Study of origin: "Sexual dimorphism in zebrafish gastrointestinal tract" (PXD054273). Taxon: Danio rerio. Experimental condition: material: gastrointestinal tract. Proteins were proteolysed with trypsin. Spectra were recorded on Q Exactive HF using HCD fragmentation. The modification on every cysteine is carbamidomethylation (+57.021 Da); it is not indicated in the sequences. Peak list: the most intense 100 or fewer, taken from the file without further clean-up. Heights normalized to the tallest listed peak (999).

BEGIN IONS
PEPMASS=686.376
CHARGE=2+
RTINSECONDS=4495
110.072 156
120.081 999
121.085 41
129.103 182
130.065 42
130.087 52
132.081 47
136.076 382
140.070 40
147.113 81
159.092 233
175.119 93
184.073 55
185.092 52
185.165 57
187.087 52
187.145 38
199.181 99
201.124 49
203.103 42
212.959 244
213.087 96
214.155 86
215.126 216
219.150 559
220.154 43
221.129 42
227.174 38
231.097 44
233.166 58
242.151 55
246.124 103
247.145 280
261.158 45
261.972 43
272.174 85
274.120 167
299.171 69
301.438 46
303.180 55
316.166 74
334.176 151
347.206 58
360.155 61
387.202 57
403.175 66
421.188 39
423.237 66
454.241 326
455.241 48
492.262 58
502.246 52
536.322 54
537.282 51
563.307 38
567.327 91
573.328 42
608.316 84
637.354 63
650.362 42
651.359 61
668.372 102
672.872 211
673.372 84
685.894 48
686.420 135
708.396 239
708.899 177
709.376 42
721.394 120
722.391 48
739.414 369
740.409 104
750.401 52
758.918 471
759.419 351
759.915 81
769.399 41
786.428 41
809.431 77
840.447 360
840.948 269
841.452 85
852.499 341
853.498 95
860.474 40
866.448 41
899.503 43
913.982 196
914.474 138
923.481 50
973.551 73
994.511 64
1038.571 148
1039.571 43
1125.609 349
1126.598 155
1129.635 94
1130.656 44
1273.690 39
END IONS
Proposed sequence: VFSWLATLHGGAI
Confidence in the match: 99%
Alternative assignments: none
Mods: none; Formula: C66H98N16O16; Calculated mass: 1370.7347 Da; Explained intensity: 44%; Bonds covered: 7 of 12; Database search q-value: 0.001; Source protein: Cytochrome c oxidase subunit 1 (mt-co1, Q9MIY8); Location: 320-332; Neutral mass: 1370.737 Da; Specificity: one end was not made by the enzyme; Order not fixed by the main ion series: V1-F2, H9-I13
Peak annotations:
m/z 120.08: imm. F
m/z 219.15: a_2
m/z 739.41: y_8
m/z 1125.61: y_11
m/z 852.50: y_9
m/z 454.24: y_5
m/z 247.15: b_2
m/z 159.09: imm. W
m/z 274.12: int. SW
m/z 110.07: imm. H
m/z 334.18: b_3
m/z 1038.57: y_10
m/z 721.39: y_8-H2O
m/z 246.12: int. SW-CO
m/z 668.37: y_7
m/z 853.50: y_9 iso1
m/z 567.33: y_6
m/z 316.17: b_3-H2O
m/z 299.17: y_4-H2O
m/z 423.24: int. ATLH
m/z 403.18: int. FSW-H2O
m/z 387.20: int. SWL
m/z 242.15: y_3-H2O
m/z 502.25: b_4-H2O
m/z 455.24: y_5 iso1
m/z 1039.57: y_10 iso1
m/z 220.15: a_2 iso1
m/z 650.36: y_7-H2O
m/z 121.09: imm. F iso1
m/z 421.19: int. FSW
m/z 563.31: y_11^2